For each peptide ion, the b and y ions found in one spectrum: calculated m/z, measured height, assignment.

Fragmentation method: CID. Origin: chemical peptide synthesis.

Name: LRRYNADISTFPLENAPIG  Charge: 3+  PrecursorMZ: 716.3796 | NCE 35
[270.19,1] b2,
[286.18,9] y3,
[295.18,1] b4²⁺,
[352.20,1] b5²⁺,
[357.21,1] y4,
[387.72,1] b6²⁺,
[426.29,1] b3,
[445.24,1] b7²⁺,
[471.26,1] y5,
[501.78,2] b8²⁺,
[545.29,1] b9²⁺,
[589.36,1] b4,
[595.82,3] b10²⁺,
[600.30,1] y6,
[669.35,17] b11²⁺,
[703.40,1] b5,
[774.42,3] b13²⁺,
[774.44,3] b6,
[810.44,6] y8,
[838.94,5] b14²⁺,
[889.46,1] b7,
[895.96,7] b15²⁺,
[931.48,100] b16²⁺,
[939.47,1] y17²⁺,
[957.50,1] y9,
[980.01,1] b17²⁺,
[1002.55,1] b8,
[1017.52,1] y18²⁺,
[1036.55,1] b18²⁺,
[1058.55,1] y10,
[1145.58,1] y11,
[1258.67,1] y12,
[1373.69,1] y13,
[1444.73,1] y14

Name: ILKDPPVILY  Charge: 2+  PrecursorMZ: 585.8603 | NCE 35
[182.08,3] y1,
[227.18,9] b2,
[295.17,21] y2,
[332.71,1] b6²⁺,
[355.27,3] b3,
[382.24,2] b7²⁺,
[408.25,4] y3,
[438.78,31] b8²⁺,
[470.30,12] b4,
[472.78,1] y8²⁺,
[495.32,100] b9²⁺,
[507.32,1] y4,
[529.32,1] y9²⁺,
[567.35,2] b5,
[604.37,2] y5,
[664.40,1] b6,
[701.42,12] y6,
[763.47,22] b7,
[816.45,7] y7,
[876.56,66] b8,
[944.55,24] y8,
[989.64,8] b9,
[1057.63,2] y9

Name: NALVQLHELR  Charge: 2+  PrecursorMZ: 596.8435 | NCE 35
[175.12,3] y1,
[186.09,5] b2,
[288.20,26] y2,
[299.17,53] b3,
[334.20,1] y5²⁺,
[398.23,17] y6²⁺,
[398.24,17] b4,
[417.25,23] y3,
[447.76,22] y7²⁺,
[453.25,1] b8²⁺,
[504.30,71] y8²⁺,
[526.30,5] b5,
[539.82,17] y9²⁺,
[554.30,53] y4,
[639.38,10] b6,
[667.39,38] y5,
[776.44,15] b7,
[795.45,100] y6,
[894.52,82] y7,
[905.48,29] b8,
[1007.60,16] y8,
[1018.57,11] b9,
[1078.64,1] y9

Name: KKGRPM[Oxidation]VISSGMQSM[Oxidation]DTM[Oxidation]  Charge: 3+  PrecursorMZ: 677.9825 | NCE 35
[257.20,2] b2,
[267.10,14] y2,
[284.19,1] b5²⁺,
[314.22,1] b3,
[357.71,2] b6²⁺,
[382.13,7] y3,
[407.24,5] b7²⁺,
[463.78,17] b8²⁺,
[470.32,3] b4,
[507.30,12] b9²⁺,
[529.16,6] y4,
[550.82,7] b10²⁺,
[567.37,2] b5,
[579.33,8] b11²⁺,
[616.20,12] y5,
[644.85,60] b12²⁺,
[708.88,46] b13²⁺,
[714.41,1] b6,
[744.25,5] y6,
[752.39,23] b14²⁺,
[813.48,3] b7,
[825.91,63] b15²⁺,
[859.86,10] y15²⁺,
[875.29,5] y7,
[883.42,100] b16²⁺,
[888.38,6] y16²⁺,
[932.32,13] y8,
[933.95,69] b17²⁺,
[952.42,7] y17²⁺,
[1013.59,2] b9,
[1019.35,2] y9,
[1100.62,1] b10,
[1106.38,6] y10,
[1157.65,1] b11,
[1219.46,1] y11,
[1288.69,1] b12,
[1318.53,1] y12,
[1416.74,1] b13,
[1465.57,1] y13,
[1503.78,1] b14,
[1562.62,1] y14,
[1718.72,1] y15